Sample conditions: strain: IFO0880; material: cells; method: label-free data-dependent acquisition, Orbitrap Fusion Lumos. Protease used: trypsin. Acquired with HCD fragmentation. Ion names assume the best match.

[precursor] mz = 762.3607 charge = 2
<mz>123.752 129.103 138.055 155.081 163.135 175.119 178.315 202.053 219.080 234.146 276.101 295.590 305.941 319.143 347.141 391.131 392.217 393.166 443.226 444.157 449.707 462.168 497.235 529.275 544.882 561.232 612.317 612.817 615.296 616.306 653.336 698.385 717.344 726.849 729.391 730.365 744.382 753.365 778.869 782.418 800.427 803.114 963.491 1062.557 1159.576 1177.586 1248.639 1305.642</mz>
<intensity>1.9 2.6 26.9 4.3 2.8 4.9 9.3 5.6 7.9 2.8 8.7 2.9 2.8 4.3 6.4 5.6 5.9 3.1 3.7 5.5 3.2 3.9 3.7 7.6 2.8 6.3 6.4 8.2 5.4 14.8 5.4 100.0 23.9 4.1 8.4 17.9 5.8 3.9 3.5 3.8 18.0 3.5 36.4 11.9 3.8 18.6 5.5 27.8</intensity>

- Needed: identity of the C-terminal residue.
  Lysine, i.e. K.

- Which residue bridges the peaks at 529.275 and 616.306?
  Between the peaks lies a gap of 87.031, matching serine (S), for which the residue mass is 87.032.

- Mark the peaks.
  y2 at 234.15 | y4 at 392.22 | y5 at 529.28 | y6 at 616.31 | y7 at 729.39 | y8 at 800.43 | y9 at 963.49 | y10 at 1062.56 | y11 at 1177.59 | y12 at 1248.64 | y13 at 1305.64 | y13++ at 653.34 | y14++ at 726.85 | b2 at 219.08 | b3 at 276.10 | b4 at 347.14 | b5 at 462.17 | b6 at 561.23 | y1-H2O at 129.10 | y8-H2O at 782.42 | y11-H2O at 1159.58 | b2-CH4SO at 155.08 | b5-H2O at 444.16 | b6-CH4SO at 497.24 | a4 at 319.14 | parent-CH4SO++ at 730.37 | parent-H2O++ at 753.37 | internal M(ox)GAD at 391.13

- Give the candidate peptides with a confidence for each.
  AM(ox)GADVYALSHSASK
ID confidence: 99%
Competing matches: none in contention

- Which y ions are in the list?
  y2, y4, y5, y6, y7, y8, y9, y10, y11, y12, y13 and y14.